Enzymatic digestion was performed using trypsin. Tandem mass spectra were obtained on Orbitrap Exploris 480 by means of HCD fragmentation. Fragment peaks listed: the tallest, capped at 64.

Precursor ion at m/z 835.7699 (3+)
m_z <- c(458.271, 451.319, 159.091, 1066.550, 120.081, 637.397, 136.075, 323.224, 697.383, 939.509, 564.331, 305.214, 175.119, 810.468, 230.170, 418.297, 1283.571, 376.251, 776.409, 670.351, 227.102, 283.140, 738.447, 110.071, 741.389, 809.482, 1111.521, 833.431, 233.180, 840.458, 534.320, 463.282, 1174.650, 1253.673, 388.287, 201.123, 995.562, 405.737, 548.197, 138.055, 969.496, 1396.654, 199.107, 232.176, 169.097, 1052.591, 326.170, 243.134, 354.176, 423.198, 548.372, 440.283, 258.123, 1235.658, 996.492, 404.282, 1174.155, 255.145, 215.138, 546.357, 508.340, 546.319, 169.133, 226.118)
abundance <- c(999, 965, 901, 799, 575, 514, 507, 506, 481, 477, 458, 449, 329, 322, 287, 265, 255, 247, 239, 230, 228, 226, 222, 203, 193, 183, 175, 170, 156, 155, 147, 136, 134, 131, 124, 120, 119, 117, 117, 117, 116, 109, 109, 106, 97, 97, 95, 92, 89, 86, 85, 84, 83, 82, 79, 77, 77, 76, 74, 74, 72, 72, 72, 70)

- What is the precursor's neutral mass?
  2504.288 Da, i.e. (m/z − 1.00728) × 3.

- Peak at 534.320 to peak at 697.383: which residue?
  They sit 163.063 apart, and that matches tyrosine (Y) (residue mass 163.063).

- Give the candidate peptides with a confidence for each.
  (tmtpro)-ATGYLELSNWPEVAPDPSVR
Match probability: 0.99
Competing matches: none in contention

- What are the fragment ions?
  y1 (175.119) | y4 (458.271) | y6 (670.351) | y7 (741.389) | y8 (840.458) | y9 (969.496) | y10 (1066.550) | b1 (376.251) | b3 (534.320) | b4 (697.383) | b5 (810.468) | b6 (939.509) | b7 (1052.591) | b9 (1253.673) | b9-H2O (1235.658) | AP internal (169.097) | PE-CO internal (199.107) | LS internal (201.123) | LE-CO internal (215.138) | PE internal (227.102) | LE internal (243.134) | PEV internal (326.170) | imm(Y) (136.075) | imm(W) (159.091) | intact tag (305.214)

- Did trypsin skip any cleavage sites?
  The peptide contains none.